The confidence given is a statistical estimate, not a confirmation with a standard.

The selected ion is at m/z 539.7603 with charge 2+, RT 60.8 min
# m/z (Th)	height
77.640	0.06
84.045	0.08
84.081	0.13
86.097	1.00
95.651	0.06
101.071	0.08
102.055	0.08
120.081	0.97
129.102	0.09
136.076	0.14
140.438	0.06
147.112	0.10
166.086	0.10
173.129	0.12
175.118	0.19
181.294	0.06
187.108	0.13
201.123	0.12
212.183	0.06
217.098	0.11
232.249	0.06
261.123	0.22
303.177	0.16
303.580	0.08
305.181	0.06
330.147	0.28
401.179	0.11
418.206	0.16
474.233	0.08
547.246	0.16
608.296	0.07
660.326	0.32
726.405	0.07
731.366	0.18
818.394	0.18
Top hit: [+42.0106]-AFSALEDGAR 0.99
PTMs: acetylation on the N-terminus; Molecular formula: C46H71N13O17; Calculated monoisotopic mass: 1077.5091 Da; Error: -2.8 ppm; Explained intensity: 70%; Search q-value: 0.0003; Source protein: RING finger and CHY zinc finger domain-containing protein 1 (RCHY1, A4IFE2); Residues: 2-11; Organism: Bos taurus; Order not fixed by the main ion series: A1-F2, G8-A9
Matched peaks: 86.097 = Imm-L/I, 120.081 = Imm-F, 660.326 = y6, 330.147 = b3-H2O, 261.123 = b2, 175.118 = y1, 731.366 = y7, 818.394 = y8, 547.246 = y5, 303.177 = y3, 418.206 = y4, 401.179 = b4-H2O, 102.055 = Imm-E, 84.045 = Imm-E-H2O, 474.233 = y9-H2O²⁺

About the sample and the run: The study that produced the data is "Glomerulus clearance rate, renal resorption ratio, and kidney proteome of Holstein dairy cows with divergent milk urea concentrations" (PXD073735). Species sampled: Bos taurus. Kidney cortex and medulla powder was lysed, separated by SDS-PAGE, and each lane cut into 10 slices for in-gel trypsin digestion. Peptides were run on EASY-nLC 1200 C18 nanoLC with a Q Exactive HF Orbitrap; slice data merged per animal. The sample: strain: German Holstein; material: kidney cortex and medulla; medium: total mixed ration, 15% crude protein. Proteins were digested with trypsin. Acquisition instrument: Q Exactive HF.